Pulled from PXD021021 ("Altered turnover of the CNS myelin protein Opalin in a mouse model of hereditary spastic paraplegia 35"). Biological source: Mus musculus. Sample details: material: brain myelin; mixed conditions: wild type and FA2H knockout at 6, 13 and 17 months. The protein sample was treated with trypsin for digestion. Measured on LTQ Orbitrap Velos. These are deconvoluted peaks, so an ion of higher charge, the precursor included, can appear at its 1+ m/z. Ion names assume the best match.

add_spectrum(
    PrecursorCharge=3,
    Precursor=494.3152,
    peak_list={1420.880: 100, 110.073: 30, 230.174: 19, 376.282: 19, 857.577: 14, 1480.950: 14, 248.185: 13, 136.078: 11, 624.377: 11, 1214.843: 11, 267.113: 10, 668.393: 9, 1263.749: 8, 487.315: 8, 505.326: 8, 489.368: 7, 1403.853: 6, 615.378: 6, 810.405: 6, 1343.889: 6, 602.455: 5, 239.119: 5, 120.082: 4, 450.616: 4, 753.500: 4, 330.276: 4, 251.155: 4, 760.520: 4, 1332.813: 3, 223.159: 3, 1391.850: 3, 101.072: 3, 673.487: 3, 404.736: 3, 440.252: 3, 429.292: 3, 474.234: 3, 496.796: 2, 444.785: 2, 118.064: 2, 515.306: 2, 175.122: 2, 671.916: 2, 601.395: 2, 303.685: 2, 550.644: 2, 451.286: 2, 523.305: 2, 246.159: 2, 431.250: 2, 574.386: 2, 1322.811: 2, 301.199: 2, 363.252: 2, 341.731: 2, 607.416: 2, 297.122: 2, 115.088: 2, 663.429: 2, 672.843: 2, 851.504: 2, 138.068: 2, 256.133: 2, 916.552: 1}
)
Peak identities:
- 376.282: y1 +K(tmt)
- 489.368: y2 +L
- 602.455: y3 +L
- 673.487: y4 +A
- 760.520: y5 +S
- 857.577: y6 +P
- 429.292: y6^2
- 1214.843: y7 +K(tmt)
- 1343.889: y8 +E
- 267.113: b2 +HE
- 624.377: b3 +K(tmt)
- 404.736: b5^2 +PS
- 440.252: b6^2 +A
- 496.796: b7^2 +L
- 303.685: b3-H2O^2
- 431.250: b6-H2O^2
- 239.119: a2
- 1480.950: parent
- 256.133: internal PSA
- 110.073: immonium H
- 230.174: tag ion
Best candidate: HEK(tmt)PSALLK(tmt)
Reliability: firm, 99%
Formula: C62[13C]8H119N15[15N]2O17 | Monoisotopic mass: 1479.9179 Da | Error: +4.0 ppm | Explained intensity: 40% | Cleavages seen: 8 of 8 | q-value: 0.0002 | Neutral mass: 1479.924 Da | Order taken from the database: none